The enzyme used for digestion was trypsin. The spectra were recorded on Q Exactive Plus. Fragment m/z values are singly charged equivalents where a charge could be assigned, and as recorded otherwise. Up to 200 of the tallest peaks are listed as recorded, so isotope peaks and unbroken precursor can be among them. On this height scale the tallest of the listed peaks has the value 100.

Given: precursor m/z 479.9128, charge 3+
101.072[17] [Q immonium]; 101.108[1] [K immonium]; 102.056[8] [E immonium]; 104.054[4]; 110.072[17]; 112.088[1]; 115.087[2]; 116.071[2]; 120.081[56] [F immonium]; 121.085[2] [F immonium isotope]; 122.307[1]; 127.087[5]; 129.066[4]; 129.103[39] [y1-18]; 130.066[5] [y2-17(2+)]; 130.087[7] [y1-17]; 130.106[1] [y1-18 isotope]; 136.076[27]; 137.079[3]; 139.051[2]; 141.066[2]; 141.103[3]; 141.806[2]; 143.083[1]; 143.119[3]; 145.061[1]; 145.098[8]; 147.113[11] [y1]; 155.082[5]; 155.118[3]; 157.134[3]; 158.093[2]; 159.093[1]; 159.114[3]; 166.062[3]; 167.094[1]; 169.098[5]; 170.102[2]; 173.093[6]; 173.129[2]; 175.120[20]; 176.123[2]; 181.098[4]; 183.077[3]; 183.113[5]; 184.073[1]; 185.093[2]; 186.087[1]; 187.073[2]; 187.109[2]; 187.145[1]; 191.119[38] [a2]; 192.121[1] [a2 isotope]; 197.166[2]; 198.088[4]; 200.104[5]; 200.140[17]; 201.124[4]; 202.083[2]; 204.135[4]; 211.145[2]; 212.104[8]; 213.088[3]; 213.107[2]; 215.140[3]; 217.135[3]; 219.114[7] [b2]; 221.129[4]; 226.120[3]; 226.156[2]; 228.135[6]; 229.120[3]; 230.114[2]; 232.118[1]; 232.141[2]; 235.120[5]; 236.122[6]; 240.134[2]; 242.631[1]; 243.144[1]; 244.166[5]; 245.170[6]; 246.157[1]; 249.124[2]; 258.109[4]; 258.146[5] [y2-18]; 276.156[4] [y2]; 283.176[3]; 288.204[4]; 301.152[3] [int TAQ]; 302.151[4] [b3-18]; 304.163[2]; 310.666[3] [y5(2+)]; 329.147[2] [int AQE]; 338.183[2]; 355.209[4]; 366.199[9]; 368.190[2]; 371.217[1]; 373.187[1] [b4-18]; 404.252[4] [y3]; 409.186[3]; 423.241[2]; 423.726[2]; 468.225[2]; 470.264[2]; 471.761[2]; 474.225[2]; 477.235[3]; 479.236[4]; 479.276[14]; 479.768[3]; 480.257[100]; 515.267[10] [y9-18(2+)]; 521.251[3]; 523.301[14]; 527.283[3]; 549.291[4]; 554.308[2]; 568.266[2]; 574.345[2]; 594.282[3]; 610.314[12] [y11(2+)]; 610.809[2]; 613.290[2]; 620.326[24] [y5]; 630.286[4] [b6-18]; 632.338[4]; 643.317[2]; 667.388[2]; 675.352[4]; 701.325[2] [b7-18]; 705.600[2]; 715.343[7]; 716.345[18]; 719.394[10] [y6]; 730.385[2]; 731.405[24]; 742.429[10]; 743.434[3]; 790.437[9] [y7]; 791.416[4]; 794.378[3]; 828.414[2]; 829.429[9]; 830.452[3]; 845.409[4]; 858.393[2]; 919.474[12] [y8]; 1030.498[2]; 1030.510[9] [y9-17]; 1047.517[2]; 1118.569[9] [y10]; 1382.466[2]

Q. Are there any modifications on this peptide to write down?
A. No, none.

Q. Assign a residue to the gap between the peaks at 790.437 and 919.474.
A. Here the gap is 129.037, a match for glutamate (E) with its residue mass of 129.043.

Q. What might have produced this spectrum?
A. AFTAQEAVSEKEK
Estimated probability: 99%

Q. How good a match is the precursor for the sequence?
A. The calculated value is m/z 479.9122, and the resulting error is +1.3 ppm.

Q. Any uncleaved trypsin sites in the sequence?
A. 1, located after K11.

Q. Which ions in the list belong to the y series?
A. y1, y2, y3, y5, y6, y7, y8, y10 and y11.

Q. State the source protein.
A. Methyl-accepting chemotaxis protein (TUM16652_24220, A0ABD0BUW4), residues 103 to 115 (other genes whose proteins hold it: 3).